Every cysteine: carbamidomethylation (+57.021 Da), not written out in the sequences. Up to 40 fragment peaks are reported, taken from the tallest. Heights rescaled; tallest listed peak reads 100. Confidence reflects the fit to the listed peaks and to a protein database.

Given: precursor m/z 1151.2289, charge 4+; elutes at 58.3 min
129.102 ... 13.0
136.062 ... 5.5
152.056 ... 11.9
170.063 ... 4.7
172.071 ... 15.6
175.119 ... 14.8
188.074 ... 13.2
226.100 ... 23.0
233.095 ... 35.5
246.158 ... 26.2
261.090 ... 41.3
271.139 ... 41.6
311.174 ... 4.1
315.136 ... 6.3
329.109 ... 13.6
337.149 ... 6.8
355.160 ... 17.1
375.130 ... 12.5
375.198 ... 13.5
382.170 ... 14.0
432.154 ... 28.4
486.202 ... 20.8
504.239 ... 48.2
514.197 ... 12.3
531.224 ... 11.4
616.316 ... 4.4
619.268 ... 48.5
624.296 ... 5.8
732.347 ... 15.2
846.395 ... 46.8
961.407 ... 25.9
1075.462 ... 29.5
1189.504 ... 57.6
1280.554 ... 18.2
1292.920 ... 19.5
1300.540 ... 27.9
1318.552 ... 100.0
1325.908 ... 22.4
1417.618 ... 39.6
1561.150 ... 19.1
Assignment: MENGVLGNALEGVHVEEEEGEKT[Phospho]EDES[Phospho]LVENNDNIDEEAR (0.90)
Theoretical neutral mass: 4600.8950 Da; Precursor mass error: -1.8 ppm; Share of listed intensity explained: 71%; From protein: Nuclear autoantigenic sperm protein (NASP, P49321); Protein positions: 101-140; Taxon: Homo sapiens; Measured neutral mass: 4600.886 Da
Peak assignments: 172.071: NG internal, 175.119: y1, 233.095: a2, 246.158: y2, 261.090: b2, 271.139: NGV internal, 375.130: b3, 375.198: y3, 432.154: b4, 504.239: y4, 514.197: b5-NH3, 531.224: b5, 619.268: y5, 732.347: y6, 846.395: y7, 1075.462: y9, 1189.504: y10, 1300.540: y11-H2O, 1318.552: y11, 1417.618: y12

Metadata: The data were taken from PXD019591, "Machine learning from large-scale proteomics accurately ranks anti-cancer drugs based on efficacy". Species: Homo sapiens. Experimental condition: material: cancer cell line. Proteins were proteolysed with trypsin. Instrument of acquisition: Q Exactive Plus.